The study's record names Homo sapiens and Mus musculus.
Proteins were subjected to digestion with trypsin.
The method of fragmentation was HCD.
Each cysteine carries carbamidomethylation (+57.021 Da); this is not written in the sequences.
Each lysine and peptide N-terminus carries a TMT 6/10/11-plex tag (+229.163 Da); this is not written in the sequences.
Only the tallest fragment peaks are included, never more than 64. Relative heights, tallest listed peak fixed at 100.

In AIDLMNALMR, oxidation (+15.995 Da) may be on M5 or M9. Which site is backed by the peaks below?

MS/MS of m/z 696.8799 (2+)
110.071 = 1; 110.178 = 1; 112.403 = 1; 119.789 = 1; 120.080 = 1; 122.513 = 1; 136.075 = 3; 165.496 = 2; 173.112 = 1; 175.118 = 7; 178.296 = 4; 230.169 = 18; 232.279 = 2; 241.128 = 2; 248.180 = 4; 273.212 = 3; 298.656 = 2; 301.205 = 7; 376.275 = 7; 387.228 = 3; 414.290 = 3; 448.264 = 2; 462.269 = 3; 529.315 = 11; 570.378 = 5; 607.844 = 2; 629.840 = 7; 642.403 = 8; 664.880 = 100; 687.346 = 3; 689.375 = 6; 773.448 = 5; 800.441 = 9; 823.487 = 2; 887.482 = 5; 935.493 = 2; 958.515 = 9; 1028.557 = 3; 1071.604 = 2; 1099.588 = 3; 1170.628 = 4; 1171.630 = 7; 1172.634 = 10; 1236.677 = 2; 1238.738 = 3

The site is M9, and the peptide is written AIDLMNALM(+15.99)R. Supporting ion data: b5 at 773.448, b6 at 887.482 and b7 at 958.515. Fit: M9, not M5.

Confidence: 99%
Identified fragments:
175.118 y1
230.169 tag ion
273.212 a1
301.205 b1
414.290 b2
529.315 b3
642.403 b4
664.880 p-CH4SO++
773.448 b5
800.441 y7-CH4SO
887.482 b6
958.515 b7
1028.557 y9-CH4SO
1071.604 b8